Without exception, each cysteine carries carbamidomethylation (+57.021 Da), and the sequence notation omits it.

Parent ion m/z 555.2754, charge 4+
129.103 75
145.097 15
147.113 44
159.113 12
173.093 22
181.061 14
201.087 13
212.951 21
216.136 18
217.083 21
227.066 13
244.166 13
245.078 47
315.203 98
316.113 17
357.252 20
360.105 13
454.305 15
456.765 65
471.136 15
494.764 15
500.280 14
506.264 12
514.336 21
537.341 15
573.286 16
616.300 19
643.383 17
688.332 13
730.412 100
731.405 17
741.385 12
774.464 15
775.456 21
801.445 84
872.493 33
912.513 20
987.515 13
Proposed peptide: VSKEELTAEDEDAASEAKPAK (0.99)
Modified residues: none; Chemical formula: C92H152N24O39; Calculated monoisotopic mass: 2217.0649 Da; Error: +3.4 ppm; Intensity explained: 69%; Bonds covered: 10 of 20; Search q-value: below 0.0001; Protein match: Trigger factor (tig, Q57DK9); Protein positions: 435-455; Taxon: Brucella abortus; Measured neutral mass: 2217.072 Da
Fragment assignments:
m/z 129.103: y1-H2O
m/z 145.097: int TA-CO
m/z 147.113: y1
m/z 159.113: a2
m/z 173.093: int TA
m/z 201.087: int AE
m/z 216.136: int SK
m/z 217.083: int SE
m/z 227.066: int ED-H2O
m/z 245.078: int ED
m/z 315.203: b3
m/z 316.113: int AED
m/z 360.105: int DED
m/z 514.336: y5
m/z 573.286: b5
m/z 616.300: b11++
m/z 643.383: y6
m/z 730.412: y7
m/z 801.445: y8
m/z 872.493: y9
m/z 987.515: b9

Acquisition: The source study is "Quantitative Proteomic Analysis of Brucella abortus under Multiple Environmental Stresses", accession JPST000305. The material is from Brucella abortus. Conditions of this sample: strain: 104-M; material: cells. The protein sample was treated with trypsin for digestion. The instrument was Q Exactive.